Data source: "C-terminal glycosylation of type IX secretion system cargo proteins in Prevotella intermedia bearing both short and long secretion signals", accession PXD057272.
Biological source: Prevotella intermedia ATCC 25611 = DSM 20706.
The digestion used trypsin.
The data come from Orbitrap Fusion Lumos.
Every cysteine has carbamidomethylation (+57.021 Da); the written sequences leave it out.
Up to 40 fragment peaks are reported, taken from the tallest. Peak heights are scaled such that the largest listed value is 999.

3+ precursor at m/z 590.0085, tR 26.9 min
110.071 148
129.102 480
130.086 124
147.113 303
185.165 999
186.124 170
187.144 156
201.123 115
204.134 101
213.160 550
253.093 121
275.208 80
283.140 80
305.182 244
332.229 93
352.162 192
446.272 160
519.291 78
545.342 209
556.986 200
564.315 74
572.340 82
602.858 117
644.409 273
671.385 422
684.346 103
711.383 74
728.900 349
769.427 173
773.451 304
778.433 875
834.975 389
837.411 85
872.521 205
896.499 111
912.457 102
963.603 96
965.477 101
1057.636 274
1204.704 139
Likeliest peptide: VLVDHFGKVEVVNGKK - near certain
Chemical formula: C81H134N22O22; Precursor mass error: -0.4 ppm; Matched intensity: 86%; Bonds covered: 14 of 15; Measured neutral mass: 1767.004 Da
Peak labels: imm H 110.071 | y1-H2O 129.102 | y1-NH3 130.086 | y1 147.113 | a2 185.165 | internal GK 186.124 | b2 213.160 | internal DH 253.093 | y2 275.208 | y3 332.229 | internal VDH 352.162 | y4 446.272 | y14³⁺ 519.291 | y5 545.342 | y15³⁺ 556.986 | b5 564.315 | y11²⁺ 602.858 | y6 644.409 | y12²⁺ 671.385 | b6 711.383 | y13²⁺ 728.900 | y14-H2O²⁺ 769.427 | y7 773.451 | y14²⁺ 778.433 | y15²⁺ 834.975 | y8 872.521 | b8 896.499 | y10 1057.636 | y11 1204.704